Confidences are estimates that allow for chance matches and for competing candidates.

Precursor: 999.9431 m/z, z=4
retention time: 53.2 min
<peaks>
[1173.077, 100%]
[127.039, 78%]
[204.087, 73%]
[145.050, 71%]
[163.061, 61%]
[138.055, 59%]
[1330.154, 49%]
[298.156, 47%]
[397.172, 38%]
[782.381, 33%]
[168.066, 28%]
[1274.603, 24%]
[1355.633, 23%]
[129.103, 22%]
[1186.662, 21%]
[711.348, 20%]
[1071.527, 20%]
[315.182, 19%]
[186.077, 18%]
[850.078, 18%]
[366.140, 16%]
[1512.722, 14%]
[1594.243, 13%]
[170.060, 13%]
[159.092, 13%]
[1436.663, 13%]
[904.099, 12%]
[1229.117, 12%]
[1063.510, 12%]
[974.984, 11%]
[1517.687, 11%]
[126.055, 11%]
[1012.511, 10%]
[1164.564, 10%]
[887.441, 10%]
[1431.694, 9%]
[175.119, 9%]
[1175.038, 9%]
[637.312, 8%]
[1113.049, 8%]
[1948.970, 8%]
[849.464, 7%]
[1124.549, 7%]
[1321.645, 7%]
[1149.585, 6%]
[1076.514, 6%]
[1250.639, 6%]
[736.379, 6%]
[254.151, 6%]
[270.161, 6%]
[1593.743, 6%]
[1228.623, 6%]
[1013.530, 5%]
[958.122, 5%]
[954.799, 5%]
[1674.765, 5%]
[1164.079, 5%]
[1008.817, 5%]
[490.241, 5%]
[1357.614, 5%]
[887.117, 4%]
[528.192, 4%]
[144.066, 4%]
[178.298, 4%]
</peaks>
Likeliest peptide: WKPPSDPNGN(HexNAc2Hex7)ITHYLVFWER
Conf.: 90%
Formula: C174H258N32O75; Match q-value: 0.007; Species: Homo sapiens; Order taken from the database: W1-K2, P3-D6, P7-I11, H13-Y14, W18-E19
Fragment ions:
138.055 HexNAc fragment
144.066 HexNAc fragment
159.092 Imm-W
168.066 HexNAc-2H2O
175.119 y(1)
186.077 HexNAc-H2O
204.087 HexNAc
298.156 b(2)-NH3
315.182 b(2)
366.140 HexHexNAc
397.172 internal-PPSD
490.241 y(3)
528.192 Hex2HexNAc
637.312 y(4)
711.348 b(6)
736.379 y(5)
849.464 y(6)
954.799 Y2^3
974.984 b(17)-H2O^2
1008.817 Y3^3
1071.527 y(18)^2
1149.585 y(8)
1228.623 Y0^2
1229.117 Y0^2 M+1
1250.639 y(9)
1330.154 Y1^2
1431.694 Y2^2
1512.722 Y3^2
1593.743 Y4^2
1594.243 Y4^2 M+1
1674.765 Y5^2
1948.970 b(17)-H2O

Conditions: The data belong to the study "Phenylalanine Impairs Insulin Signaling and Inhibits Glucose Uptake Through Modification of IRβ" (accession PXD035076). Species sampled: Homo sapiens. FLAG-tagged insulin receptor expressed in HepG2 cells, anti-FLAG magnetic bead pulldown, on-bead trypsin digestion; data-dependent LC-MS/MS on Orbitrap Fusion Lumos with HCD, compared against synthetic standard peptides. Sample conditions: strain: HepG2; material: cells; genotype: ectopic expression of FLAG-tagged insulin receptor; extract: anti-FLAG immunoprecipitation of insulin receptor, on-bead trypsin digest. enzyme=trypsin. Spectra from Orbitrap Fusion Lumos, fragmentation method HCD.